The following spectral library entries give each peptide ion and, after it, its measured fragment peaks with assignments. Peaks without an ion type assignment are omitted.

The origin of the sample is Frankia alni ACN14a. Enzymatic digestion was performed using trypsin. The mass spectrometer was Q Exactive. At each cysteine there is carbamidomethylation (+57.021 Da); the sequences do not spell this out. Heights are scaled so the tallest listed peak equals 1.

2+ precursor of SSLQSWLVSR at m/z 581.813
(84.045, 0.07) = immonium Q-NH3,
(86.097, 1.00) = immonium L/I,
(101.071, 0.12) = immonium Q,
(147.077, 0.02) = a2,
(159.092, 0.14) = immonium W,
(175.072, 0.03) = b2,
(175.119, 0.06) = y1,
(262.151, 0.04) = y2,
(270.145, 0.06) = b3-H2O,
(343.207, 0.03) = y3-H2O,
(361.219, 0.04) = y3,
(429.232, 0.04) = y7-H2O²⁺,
(474.303, 0.06) = y4,
(660.383, 0.07) = y5,
(747.415, 0.19) = y6,
(875.472, 0.10) = y7
Confidence: 0.99

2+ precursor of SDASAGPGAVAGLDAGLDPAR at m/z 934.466
(155.082, 0.03) = int. GP,
(159.078, 0.03) = int. AS,
(175.119, 0.12) = y1,
(203.067, 0.07) = b2,
(212.103, 0.05) = int. GPG,
(226.119, 0.09) = int. AGP,
(256.094, 0.04) = b3-H2O,
(274.103, 0.09) = b3,
(283.140, 0.14) = int. AGPG,
(325.188, 0.08) = int. PGAV,
(326.183, 0.04) = y3-NH3,
(343.209, 1.00) = y3,
(361.134, 0.04) = b4,
(396.228, 0.04) = int. PGAVA,
(414.163, 0.07) = b5-H2O,
(441.209, 0.03) = y4-NH3,
(453.245, 0.08) = int. PGAVAG,
(458.236, 0.08) = y4,
(471.185, 0.08) = b6-H2O,
(489.194, 0.04) = b6,
(571.319, 0.03) = y5,
(611.315, 0.03) = y6-NH3,
(625.256, 0.05) = b8-H2O,
(628.343, 0.09) = y6,
(690.369, 0.18) = y15²⁺,
(696.293, 0.08) = b9-H2O,
(699.380, 0.32) = y7,
(714.302, 0.07) = b9,
(718.878, 0.07) = y16²⁺,
(795.363, 0.06) = b10-H2O,
(813.375, 0.04) = b10,
(814.405, 0.21) = y8,
(925.462, 0.08) = prec-H2O²⁺,
(967.492, 0.07) = y10-NH3,
(984.512, 0.53) = y10,
(1037.529, 0.05) = y11-H2O,
(1055.549, 0.82) = y11,
(1154.618, 0.47) = y12,
(1225.655, 0.12) = y13,
(1282.679, 0.09) = y14,
(1379.731, 0.37) = y15,
(1436.750, 0.33) = y16,
(1507.782, 0.07) = y17
Confidence: 0.90

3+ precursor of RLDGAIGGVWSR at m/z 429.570
(112.087, 0.03) = immonium R-NH3,
(115.050, 0.02) = int. GG,
(127.087, 0.03) = b2-NH3²⁺,
(129.103, 0.13) = int. GV-CO,
(143.118, 0.30) = int. IG-CO,
(157.097, 0.03) = int. GV,
(157.109, 0.02) = y1-H2O,
(158.092, 0.06) = y1-NH3,
(159.092, 0.20) = immonium W,
(171.113, 0.22) = int. IG,
(175.119, 0.29) = y1,
(214.119, 0.02) = int. GGV,
(216.106, 0.08) = y3-NH3²⁺,
(224.619, 0.02) = y3²⁺,
(244.093, 0.02) = int. DGA,
(245.124, 0.04) = y2-NH3,
(262.151, 0.15) = y2,
(274.154, 0.03) = y4²⁺,
(385.216, 0.10) = b3,
(431.206, 0.05) = y3-NH3,
(442.241, 0.20) = b4,
(448.230, 0.59) = y3,
(485.283, 0.35) = a5,
(513.278, 1.00) = b5,
(547.299, 0.07) = y4,
(598.368, 0.15) = a6,
(604.322, 0.17) = y5,
(626.362, 0.11) = b6,
(661.342, 0.65) = y6,
(683.383, 0.06) = b7,
(712.409, 0.05) = a8,
(740.406, 0.18) = b8,
(811.479, 0.06) = a9,
(839.479, 0.02) = b9
Confidence: 0.99

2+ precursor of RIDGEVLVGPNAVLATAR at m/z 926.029
(145.097, 0.03) = int. AT-CO,
(155.082, 0.02) = int. GP,
(157.108, 0.04) = y1-H2O,
(158.092, 0.03) = y1-NH3,
(173.092, 0.09) = int. AT,
(175.119, 0.40) = y1,
(246.156, 0.04) = y2,
(254.149, 0.07) = int. VGP,
(270.194, 0.03) = b2,
(330.175, 0.04) = y3-NH3,
(368.194, 0.04) = b3-NH3,
(385.219, 0.90) = b3,
(442.242, 0.03) = b4,
(571.283, 0.16) = b5,
(611.331, 0.20) = b12²⁺,
(670.358, 0.05) = b6,
(783.441, 0.09) = b7,
(882.504, 0.17) = b8,
(912.508, 0.08) = y9,
(917.022, 0.25) = prec-H2O²⁺,
(917.513, 1.00) = prec-NH3²⁺,
(939.525, 0.08) = b9,
(969.539, 0.17) = y10,
(1068.601, 0.09) = y11,
(1181.697, 0.08) = y12,
(1221.637, 0.03) = b12,
(1320.713, 0.09) = b13,
(1433.823, 0.04) = b14,
(1466.833, 0.78) = y15,
(1504.833, 0.03) = b15,
(1581.863, 0.03) = y16,
(1676.928, 0.09) = b17,
(1694.937, 0.10) = y17
Confidence: 0.99